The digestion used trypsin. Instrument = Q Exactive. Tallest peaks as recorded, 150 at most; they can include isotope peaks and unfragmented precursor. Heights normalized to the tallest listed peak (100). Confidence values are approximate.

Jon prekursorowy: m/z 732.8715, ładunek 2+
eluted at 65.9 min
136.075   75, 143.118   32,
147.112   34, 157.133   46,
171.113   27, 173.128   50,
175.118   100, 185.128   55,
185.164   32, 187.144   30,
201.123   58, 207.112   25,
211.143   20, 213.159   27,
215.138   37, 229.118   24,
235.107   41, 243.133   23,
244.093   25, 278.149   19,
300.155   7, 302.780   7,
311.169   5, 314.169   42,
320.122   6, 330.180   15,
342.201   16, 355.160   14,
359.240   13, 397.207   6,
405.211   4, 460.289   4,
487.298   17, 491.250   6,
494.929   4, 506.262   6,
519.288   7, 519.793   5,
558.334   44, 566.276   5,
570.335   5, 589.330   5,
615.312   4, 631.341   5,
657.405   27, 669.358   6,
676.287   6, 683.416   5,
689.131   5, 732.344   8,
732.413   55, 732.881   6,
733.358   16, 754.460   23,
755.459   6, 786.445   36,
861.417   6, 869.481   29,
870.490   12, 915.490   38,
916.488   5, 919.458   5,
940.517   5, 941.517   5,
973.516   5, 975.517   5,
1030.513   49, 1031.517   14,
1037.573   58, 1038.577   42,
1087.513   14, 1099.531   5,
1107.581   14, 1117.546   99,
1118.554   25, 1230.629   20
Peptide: FSLSDEEVAQLAR
Probability: 99%
Mods: none
Calculated monoisotopic mass: 1463.7256 Da
Error: +1.9 ppm
Share of listed intensity explained: 34%
Bond coverage: 10 of 12
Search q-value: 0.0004
Neutral mass: 1463.728 Da
Residues the ladder does not order: F1-S2, L11-A12
Peak labels:
175.118: y(1)
207.112: a(2)
235.107: b(2)
300.155: int EVA
330.180: b(3)-H2O
359.240: y(3)
487.298: y(4)
558.334: y(5)
657.405: y(6)
786.445: y(7)
915.490: y(8)
916.488: y(8) isotope
1030.513: y(9)
1031.517: y(9) isotope
1099.531: y(10)-H2O
1117.546: y(10)
1118.554: y(10) isotope
1230.629: y(11)